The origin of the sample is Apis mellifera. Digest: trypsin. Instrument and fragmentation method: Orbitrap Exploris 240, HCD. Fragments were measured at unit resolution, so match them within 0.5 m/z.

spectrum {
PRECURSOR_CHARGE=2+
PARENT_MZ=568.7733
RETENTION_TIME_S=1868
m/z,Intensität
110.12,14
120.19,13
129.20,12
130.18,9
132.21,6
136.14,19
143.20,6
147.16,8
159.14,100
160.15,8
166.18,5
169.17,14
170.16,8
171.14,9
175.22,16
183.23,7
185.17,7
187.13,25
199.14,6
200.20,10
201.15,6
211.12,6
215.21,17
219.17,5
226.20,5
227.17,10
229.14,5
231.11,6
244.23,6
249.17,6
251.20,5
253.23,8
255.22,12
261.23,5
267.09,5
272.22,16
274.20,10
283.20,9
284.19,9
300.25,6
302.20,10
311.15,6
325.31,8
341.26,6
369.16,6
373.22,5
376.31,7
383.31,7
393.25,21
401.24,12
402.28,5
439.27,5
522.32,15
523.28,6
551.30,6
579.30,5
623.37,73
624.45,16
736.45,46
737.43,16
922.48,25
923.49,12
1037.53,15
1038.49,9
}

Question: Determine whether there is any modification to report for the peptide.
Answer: No modification to report.

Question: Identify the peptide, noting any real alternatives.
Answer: VDWLTESMR, 0.99

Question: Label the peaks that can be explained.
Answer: y1 175.22, y3 393.25, y4 522.32, y5 623.37, y6 736.45, y7 922.48, y8 1037.53, b2 215.21, b3 401.24, y3-NH3 376.31, b3-H2O 383.31, a2 187.13, a3 373.22, W immonium 159.14, y4 isotope 523.28, y5 isotope 624.45, y6 isotope 737.43, y7 isotope 923.49, y8 isotope 1038.49

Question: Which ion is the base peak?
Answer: That peak, m/z 159.14, is W immonium: the immonium ion of tryptophan.